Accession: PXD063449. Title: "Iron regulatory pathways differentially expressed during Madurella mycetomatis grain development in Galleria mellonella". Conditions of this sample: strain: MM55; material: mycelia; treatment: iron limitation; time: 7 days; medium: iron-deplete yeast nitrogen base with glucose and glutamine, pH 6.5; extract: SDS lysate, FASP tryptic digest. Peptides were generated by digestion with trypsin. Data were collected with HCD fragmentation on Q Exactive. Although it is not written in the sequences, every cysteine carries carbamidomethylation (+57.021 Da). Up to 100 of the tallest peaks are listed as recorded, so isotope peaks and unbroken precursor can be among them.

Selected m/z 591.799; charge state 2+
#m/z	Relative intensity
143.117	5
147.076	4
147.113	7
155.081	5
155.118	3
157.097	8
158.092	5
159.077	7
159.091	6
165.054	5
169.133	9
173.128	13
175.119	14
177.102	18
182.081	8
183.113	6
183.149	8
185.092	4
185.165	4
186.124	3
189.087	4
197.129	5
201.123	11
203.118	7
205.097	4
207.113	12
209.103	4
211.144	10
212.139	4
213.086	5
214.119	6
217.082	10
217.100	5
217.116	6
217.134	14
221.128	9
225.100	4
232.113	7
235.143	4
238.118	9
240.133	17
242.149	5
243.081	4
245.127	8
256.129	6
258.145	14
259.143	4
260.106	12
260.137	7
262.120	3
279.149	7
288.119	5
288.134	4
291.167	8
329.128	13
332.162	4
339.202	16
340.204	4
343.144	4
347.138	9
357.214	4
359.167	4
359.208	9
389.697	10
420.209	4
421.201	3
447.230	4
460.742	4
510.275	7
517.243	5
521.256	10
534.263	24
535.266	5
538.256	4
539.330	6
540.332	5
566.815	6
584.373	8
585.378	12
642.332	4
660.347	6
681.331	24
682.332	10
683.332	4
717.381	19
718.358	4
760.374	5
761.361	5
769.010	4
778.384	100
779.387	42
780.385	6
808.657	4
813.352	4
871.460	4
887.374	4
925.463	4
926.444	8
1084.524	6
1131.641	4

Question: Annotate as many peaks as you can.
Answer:
y7 778.384
y7 13C 779.387
y6 681.331
y5 534.263
b3-H2O 240.133
y1 175.119
b3 258.145
y7^2+ 389.697
y6 13C 682.332
b2 157.097
y2-NH3 245.127
y7 13C2 780.385
int(PFSAN) 517.243
y1-NH3 158.092
y5 13C 535.266
y7-NH3 761.361
y7-H2O 760.374
y6-H2O^2+ 332.162
y4 447.230
y3-NH3 359.167
b7-H2O 718.358
y6 13C2 683.332

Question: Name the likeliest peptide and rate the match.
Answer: VGTFPFSANSR, 0.99